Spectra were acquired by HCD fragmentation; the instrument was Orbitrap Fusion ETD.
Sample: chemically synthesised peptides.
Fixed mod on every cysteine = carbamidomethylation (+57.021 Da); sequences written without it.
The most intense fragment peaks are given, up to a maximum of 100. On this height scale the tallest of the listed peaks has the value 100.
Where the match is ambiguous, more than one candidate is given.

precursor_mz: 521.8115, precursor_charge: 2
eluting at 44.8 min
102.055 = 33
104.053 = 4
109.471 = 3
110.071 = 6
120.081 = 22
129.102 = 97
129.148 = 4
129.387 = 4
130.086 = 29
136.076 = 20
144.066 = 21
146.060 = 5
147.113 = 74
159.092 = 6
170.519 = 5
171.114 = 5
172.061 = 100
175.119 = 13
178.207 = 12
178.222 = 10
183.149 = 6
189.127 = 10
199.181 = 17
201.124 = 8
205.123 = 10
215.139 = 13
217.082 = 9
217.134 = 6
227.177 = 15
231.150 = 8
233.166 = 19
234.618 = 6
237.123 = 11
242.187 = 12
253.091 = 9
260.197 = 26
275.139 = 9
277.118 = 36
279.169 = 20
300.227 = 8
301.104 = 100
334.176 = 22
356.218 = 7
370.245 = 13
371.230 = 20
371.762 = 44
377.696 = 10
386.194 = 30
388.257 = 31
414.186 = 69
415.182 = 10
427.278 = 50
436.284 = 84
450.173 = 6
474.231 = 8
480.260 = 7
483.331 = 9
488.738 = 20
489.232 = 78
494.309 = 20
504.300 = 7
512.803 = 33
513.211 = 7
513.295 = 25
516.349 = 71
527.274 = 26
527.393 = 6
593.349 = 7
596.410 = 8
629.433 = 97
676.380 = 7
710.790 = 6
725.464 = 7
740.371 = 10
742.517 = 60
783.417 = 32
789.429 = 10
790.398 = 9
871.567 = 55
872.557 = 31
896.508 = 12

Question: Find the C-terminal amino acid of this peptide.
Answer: K, that is, lysine.

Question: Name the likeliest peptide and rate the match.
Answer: (ac)-EELLKQLK
How sure: fairly confident

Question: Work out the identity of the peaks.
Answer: y(1) at 147.11 | y(2) at 260.20 | y(3) at 388.26 | y(4) at 516.35 | y(5) at 629.43 | y(6) at 742.52 | y(6)^2 at 371.76 | y(7) at 871.57 | y(7)^2 at 436.28 | b(1) at 172.06 | b(2) at 301.10 | b(3) at 414.19 | b(4) at 527.27 | b(6) at 783.42 | b(7) at 896.51 | y(1)-H2O at 129.10 | y(1)-NH3 at 130.09 | y(2)-H2O at 242.19 | y(3)-H2O at 370.25 | y(3)-NH3 at 371.23 | y(7)-H2O^2 at 427.28 | a(1) at 144.07 | a(3) at 386.19 | parent-H2O^2 at 512.80 | parent-NH3^2 at 513.30 | int LL-CO at 199.18 | int LL at 227.18 | int ELL at 356.22 | int LLKQ at 483.33 | immonium E at 102.06